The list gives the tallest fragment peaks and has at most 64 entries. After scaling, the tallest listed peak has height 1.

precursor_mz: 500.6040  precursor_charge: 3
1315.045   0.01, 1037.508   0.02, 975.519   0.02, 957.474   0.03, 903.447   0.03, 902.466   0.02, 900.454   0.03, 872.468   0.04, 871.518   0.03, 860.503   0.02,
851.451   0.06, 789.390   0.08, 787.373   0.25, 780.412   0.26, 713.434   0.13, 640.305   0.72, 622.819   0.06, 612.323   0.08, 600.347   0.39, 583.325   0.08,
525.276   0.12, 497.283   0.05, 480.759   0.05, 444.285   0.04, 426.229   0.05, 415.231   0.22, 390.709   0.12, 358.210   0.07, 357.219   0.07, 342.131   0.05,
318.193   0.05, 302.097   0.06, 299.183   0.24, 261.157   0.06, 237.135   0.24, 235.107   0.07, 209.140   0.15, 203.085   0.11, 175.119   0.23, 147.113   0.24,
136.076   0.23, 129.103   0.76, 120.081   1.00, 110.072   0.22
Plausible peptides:
- RAAPEDFLGKGPNK [very high]
Elemental formula: C66H106N20O20
Precursor error: +0.6 ppm
Cleavages seen: 10 of 13
Order not shown by the fragments: R1-A3, P4-E5
Ion assignments:
- immonium F, 120.081
- y1-H2O, 129.103
- y1, 147.113
- y2, 261.157
- b3, 299.183
- PED internal, 342.131
- y7^2, 357.219
- y3, 358.210
- y4, 415.231
- a5, 497.283
- b5, 525.276
- y6-NH3, 583.325
- y6, 600.347
- b6, 640.305
- y7, 713.434
- b7, 787.373
- y8, 860.503
- a8, 872.468
- b8, 900.454
- b9, 957.474
- y9, 975.519

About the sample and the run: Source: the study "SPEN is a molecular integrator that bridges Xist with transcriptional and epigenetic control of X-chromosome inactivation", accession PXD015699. Organism of origin: Mus musculus. Recorded for this sample: material: nuclear extract; extract: GFP-trap immunoprecipitate. Enzyme: trypsin. How were the spectra acquired? On Q Exactive HF-X, using HCD.